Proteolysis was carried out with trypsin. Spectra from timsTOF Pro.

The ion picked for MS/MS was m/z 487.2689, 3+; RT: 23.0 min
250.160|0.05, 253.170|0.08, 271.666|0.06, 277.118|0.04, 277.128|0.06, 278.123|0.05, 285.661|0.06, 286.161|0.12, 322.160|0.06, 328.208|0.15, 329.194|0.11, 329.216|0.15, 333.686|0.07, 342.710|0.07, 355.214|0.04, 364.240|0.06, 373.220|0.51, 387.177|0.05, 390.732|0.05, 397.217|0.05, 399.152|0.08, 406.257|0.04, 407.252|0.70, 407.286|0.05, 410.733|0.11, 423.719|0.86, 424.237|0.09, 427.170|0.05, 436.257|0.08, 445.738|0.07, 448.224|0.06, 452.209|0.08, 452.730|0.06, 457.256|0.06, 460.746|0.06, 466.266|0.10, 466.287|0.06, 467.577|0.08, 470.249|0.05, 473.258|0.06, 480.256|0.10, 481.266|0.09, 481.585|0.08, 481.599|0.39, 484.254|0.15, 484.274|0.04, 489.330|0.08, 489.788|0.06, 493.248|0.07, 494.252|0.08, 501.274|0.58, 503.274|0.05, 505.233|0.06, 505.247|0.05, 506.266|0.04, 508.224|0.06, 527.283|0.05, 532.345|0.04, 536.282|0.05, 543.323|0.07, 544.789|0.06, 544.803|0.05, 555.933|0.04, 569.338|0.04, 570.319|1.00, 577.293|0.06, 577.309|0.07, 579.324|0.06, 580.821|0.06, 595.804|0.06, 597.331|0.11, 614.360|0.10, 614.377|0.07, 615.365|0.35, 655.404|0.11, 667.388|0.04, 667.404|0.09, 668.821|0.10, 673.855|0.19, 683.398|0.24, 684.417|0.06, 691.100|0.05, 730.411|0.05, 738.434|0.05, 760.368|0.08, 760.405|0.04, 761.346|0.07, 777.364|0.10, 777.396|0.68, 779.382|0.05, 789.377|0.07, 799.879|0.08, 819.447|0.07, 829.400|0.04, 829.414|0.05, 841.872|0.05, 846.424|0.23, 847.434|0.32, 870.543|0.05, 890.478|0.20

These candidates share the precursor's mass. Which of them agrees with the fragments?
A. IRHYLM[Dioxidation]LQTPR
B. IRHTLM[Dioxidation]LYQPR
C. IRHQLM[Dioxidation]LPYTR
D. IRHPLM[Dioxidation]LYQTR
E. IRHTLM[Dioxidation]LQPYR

A = IRHYLM[Dioxidation]LQTPR. Match counts for b and y ions: 16 for A, 4 for B, 5 for C, 4 for D and 4 for E.

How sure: 90%
Identified fragments: b2-NH3 253.170, b4^2+ 285.661, b5-NH3^2+ 333.686, y3-H2O 355.214, y3 373.220, b3 407.252, b6^2+ 423.719, y7^2+ 445.738, b7^2+ 480.256, prec-H2O^3+ 481.266, prec-NH3^3+ 481.585, y4-NH3 484.254, y4 501.274, y8^2+ 527.283, b4 570.319, y9^2+ 595.804, y5-NH3 597.331, y5 614.360, a5 655.404, y10^2+ 673.855, b5 683.398, y6-NH3 760.368, y6 777.396, b6-NH3 829.400, b6 846.424, y7 890.478